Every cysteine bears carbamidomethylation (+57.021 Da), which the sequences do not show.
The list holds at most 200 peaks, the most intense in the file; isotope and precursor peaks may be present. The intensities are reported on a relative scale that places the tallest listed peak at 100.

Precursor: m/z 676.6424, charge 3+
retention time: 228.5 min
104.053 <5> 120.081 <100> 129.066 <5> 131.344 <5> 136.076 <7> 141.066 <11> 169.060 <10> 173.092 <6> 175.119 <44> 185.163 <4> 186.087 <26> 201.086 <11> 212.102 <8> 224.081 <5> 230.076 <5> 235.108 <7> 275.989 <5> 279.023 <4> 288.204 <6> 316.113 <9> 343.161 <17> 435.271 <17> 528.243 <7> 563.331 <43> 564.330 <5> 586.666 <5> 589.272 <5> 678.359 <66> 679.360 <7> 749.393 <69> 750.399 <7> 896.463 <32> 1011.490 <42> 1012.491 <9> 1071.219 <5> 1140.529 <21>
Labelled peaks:
mz,ion
175.119,y1 +R
288.204,y2 +L
435.271,y3 +F
563.331,y4 +Q
678.359,y5 +D
749.393,y6 +A
896.463,y7 +F
1011.490,y8 +D
1140.529,y9 +E
186.087,b2 +GQ
528.243,b5 +NDL
169.060,b2-NH3
173.092,int TA
201.086,int AE
230.076,int ND
316.113,int AED
343.161,int NDL
104.053,imm. M
120.081,imm. F
564.330,y4 M+1
679.360,y5 M+1
750.399,y6 M+1
1012.491,y8 M+1
What it could be:
1) GQNDLMGTAEDFADQFLR: 99%
Molecular formula: C86H130N24O31S
Monoisotopic mass: 2026.9055 Da
Explained intensity: 88%
Cleavages seen: 11 of 17
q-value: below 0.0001
Protein's organism: Homo sapiens
Observed mass: 2026.905 Da

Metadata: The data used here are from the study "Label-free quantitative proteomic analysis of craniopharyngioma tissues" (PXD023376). The sample derives from Homo sapiens. Sample conditions: material: tumor tissue; clinical group: papillary craniopharyngioma. Protein cleavage by trypsin. Note that the data were acquired on Q Exactive Plus with HCD fragmentation.